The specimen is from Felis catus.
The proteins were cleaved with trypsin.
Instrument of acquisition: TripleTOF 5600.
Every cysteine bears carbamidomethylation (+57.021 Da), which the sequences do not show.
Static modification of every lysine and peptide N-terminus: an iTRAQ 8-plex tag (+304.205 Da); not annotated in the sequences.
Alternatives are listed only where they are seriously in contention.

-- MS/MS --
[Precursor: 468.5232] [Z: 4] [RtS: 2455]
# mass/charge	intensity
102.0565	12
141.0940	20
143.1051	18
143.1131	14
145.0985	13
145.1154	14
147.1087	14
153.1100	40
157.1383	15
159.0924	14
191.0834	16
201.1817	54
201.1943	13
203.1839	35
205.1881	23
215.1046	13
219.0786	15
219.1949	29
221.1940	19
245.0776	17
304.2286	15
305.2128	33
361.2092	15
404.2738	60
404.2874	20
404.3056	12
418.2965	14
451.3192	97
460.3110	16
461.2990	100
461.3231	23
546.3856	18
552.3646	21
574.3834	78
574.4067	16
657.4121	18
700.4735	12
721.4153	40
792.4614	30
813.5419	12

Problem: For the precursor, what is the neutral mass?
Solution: 1870.064 Da, where the mass equals 4 times (m/z − 1.00728).

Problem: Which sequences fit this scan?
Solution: VGLM[+15.9949]AIVDEATK
Reliability: confident, 99%

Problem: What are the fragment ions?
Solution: 451.3192 y(1), 552.3646 y(2), 404.2874 b(1), 461.2990 b(2), 574.3834 b(3), 721.4153 b(4), 792.4614 b(5), 546.3856 a(3), 305.2128 intact tag

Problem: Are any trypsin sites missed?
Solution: Missed sites: 0.